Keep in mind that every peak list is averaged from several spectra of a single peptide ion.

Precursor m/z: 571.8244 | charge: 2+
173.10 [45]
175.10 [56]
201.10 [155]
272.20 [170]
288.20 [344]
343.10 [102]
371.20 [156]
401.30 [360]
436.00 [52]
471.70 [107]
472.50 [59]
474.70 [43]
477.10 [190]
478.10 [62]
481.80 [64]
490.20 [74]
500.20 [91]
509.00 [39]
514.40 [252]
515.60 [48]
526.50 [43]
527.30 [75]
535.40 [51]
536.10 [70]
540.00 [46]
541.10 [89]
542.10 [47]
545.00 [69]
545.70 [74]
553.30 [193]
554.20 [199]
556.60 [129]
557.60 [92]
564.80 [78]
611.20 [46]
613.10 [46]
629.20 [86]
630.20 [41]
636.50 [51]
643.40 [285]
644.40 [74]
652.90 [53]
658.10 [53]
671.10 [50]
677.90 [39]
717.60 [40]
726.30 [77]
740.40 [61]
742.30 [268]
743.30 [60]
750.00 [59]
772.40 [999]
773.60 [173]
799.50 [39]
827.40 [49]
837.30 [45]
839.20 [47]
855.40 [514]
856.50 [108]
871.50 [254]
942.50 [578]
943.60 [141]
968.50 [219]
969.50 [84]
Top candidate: AEAVEELLLR (almost certain)
Modified residues: none
Elemental formula: C50H87N13O17
Calculated mass: 1141.6343 Da
Intensity explained: 70%
Cleavages seen: 8 of 9
Protein match: Uncharacterized protein C23C4.09c (SPAC23C4.09c, O13929)
Protein positions: 72-81
Ion assignments:
mz,ion
173.10,a2
175.10,y1
201.10,b2
272.20,b3
288.20,y2
343.10,a4
371.20,b4
401.30,y3
471.70,y8++
500.20,b5
514.40,y4
515.60,y4 iso1
611.20,b6-H2O
629.20,b6
630.20,b6 iso1
643.40,y5
644.40,y5 iso1
742.30,b7
743.30,b7 iso1
772.40,y6
773.60,y6 iso1
827.40,a8
855.40,b8
856.50,b8 iso1
871.50,y7
942.50,y8
943.60,y8 iso1
968.50,b9
969.50,b9 iso1

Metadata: Source organism: Schizosaccharomyces pombe. Precursors were fragmented using CID. Fragment tolerance: 0.5 m/z.